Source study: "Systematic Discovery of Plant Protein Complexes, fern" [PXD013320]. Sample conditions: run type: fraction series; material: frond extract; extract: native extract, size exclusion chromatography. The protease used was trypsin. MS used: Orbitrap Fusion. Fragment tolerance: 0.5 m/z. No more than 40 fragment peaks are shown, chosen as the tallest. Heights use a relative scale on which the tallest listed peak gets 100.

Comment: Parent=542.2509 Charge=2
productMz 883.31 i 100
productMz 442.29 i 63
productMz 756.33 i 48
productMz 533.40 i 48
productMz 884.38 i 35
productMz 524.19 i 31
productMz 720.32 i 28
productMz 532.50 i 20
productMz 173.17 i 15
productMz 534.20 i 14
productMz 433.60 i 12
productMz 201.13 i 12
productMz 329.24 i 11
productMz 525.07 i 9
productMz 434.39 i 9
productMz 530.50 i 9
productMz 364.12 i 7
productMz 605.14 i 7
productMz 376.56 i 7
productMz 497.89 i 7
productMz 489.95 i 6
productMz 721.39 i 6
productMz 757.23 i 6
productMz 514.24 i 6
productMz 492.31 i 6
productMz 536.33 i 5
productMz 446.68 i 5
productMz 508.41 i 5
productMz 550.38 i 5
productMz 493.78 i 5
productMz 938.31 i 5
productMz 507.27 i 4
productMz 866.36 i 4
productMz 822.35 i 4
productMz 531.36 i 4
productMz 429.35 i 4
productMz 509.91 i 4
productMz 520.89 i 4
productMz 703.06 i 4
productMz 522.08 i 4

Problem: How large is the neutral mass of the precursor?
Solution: A neutral mass of 1082.487 Da follows from (m/z − 1.00728) × 2.

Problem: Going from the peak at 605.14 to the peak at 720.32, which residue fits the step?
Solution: With a residue mass of 115.03, aspartate (D) matches the gap of 115.18.

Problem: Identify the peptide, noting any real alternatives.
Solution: {"SLYDNDTQK": "95%"}

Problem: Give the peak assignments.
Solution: {"605.14": "y5", "720.32": "y6", "883.31": "y7", "442.29": "y7²⁺", "201.13": "b2", "364.12": "b3", "866.36": "y7-NH3", "173.17": "a2", "533.40": "prec-H2O²⁺", "721.39": "y6 M+1", "884.38": "y7 M+1"}